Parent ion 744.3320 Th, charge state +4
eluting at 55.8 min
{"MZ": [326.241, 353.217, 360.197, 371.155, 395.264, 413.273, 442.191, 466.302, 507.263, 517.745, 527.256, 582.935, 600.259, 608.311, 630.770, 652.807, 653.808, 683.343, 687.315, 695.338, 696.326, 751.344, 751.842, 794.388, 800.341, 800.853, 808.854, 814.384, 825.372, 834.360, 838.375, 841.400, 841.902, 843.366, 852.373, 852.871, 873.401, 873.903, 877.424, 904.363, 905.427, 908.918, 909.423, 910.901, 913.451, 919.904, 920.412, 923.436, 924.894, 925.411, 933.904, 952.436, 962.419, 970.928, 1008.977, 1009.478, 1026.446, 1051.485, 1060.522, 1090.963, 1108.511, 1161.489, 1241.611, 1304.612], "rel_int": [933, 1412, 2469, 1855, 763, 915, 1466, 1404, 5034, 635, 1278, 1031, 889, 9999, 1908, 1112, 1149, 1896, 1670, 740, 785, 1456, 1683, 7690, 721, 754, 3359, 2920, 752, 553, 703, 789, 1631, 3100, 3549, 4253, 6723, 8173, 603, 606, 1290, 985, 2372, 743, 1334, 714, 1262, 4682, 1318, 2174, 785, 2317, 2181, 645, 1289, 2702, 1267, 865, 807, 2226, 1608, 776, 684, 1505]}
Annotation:
360.197,y(3) +GQR
507.263,y(4) +F
608.311,y(5) +T
794.388,y(6) +W
923.436,y(7) +E
1051.485,y(8) +Q
1108.511,y(9) +G
904.363,b(7)
630.770,b(10) 2+ +LQD
687.315,b(11) 2+ +L
751.344,b(12) 2+ +Q
808.854,b(13) 2+ +D
852.373,b(14) 2+ +S
933.904,b(15) 2+ +Y
962.419,b(16) 2+ +G
1026.446,b(17) 2+ +Q
1090.963,b(18) 2+ +E
905.427,y(7)-H2O
517.745,y(8)-NH3 2+
970.928,y(16)-NH3 2+
800.341,b(13)-NH3 2+
843.366,b(14)-H2O 2+
924.894,b(15)-H2O 2+
751.842,b(12) 2+ 13C
852.871,b(14) 2+ 13C
Plausible peptides:
1. AQWEDHHLQDLQDSYGQEWTFGQR [0.99]
Chemical formula: C131H180N38O43
Theoretical neutral mass: 2973.3066 Da
Precursor error: -2.6 ppm
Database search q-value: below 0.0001
From protein: Potassium-transporting ATPase alpha chain 1 (ATP4A, P20648)
Residues: 899-922
Order taken from the database: A1-H7, L8-D10, G22-R24

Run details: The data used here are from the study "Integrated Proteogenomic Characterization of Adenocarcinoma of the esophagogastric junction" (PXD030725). Sample from Homo sapiens. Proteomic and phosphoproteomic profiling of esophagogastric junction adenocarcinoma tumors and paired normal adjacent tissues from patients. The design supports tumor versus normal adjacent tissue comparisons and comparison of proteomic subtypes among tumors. Sample conditions: material: esophagogastric junction tissue. The proteins were cleaved with trypsin. The spectra were recorded on autoflex.